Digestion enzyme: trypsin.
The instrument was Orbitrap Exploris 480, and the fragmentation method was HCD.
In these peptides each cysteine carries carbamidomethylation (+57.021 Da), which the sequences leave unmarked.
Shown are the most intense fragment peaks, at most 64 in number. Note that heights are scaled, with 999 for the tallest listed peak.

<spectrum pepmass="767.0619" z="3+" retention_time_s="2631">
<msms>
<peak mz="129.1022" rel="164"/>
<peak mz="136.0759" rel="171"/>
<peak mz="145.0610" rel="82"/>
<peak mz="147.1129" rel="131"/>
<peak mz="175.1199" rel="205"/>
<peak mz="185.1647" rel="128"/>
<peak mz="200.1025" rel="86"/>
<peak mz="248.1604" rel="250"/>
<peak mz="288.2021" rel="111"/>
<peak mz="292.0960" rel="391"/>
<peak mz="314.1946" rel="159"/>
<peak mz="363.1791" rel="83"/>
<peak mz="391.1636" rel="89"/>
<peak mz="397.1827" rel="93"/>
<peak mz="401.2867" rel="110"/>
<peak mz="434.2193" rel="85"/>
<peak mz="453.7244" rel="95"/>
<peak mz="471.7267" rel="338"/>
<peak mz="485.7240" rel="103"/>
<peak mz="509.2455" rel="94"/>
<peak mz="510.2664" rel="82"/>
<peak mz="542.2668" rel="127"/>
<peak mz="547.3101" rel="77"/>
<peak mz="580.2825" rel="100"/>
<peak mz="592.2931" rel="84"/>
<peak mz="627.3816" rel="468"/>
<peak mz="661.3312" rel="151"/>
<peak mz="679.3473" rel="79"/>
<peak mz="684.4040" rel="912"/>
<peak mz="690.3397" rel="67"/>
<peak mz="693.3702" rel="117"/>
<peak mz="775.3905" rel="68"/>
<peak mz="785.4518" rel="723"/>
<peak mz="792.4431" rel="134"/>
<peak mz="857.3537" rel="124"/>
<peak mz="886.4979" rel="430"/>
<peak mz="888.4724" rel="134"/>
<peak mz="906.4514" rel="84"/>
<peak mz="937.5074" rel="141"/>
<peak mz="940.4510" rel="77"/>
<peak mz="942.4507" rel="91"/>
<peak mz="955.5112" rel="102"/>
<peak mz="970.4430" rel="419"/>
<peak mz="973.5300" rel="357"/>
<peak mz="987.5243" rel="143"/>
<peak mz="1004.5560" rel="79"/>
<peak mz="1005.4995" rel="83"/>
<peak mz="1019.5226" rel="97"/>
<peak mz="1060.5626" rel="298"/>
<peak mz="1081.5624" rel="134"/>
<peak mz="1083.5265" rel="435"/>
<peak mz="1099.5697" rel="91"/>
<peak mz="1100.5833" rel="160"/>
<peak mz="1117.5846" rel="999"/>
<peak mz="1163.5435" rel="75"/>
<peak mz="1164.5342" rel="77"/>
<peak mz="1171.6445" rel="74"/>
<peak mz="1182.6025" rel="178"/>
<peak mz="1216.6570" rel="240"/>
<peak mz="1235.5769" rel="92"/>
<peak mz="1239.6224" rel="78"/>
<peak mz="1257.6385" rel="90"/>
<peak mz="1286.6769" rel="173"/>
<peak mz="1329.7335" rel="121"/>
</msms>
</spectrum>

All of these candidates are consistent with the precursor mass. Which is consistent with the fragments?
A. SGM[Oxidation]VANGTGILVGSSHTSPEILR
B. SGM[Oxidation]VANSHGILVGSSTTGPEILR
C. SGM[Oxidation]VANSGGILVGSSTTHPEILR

Which one? B, SGM[Oxidation]VANSHGILVGSSTTGPEILR. Compare the matched b and y ions: 9 for A, 23 for B and 9 for C.

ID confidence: secure, 99%
Fragment annotation: y(11) (1117.5846), y(6) (684.4040), y(7) (785.4518), y(5) (627.3816), b(11) (1083.5265), y(8) (886.4979), b(10) (970.4430), b(3) (292.0960), y(9) (973.5300), y(10) (1060.5626), y(12) (1216.6570), y(1) (175.1199), b(12) (1182.6025), y(5)(2+) (314.1946), b(11)(2+) (542.2668), b(9) (857.3537), y(13) (1329.7335), y(2) (288.2021), y(3) (401.2867), b(10)(2+) (485.7240), y(9)-18 (955.5112), b(11)-64 (1019.5226), y(11)-18 (1099.5697), a(10) (942.4507), b(4) (391.1636), b(2) (145.0610), b(13) (1239.6224)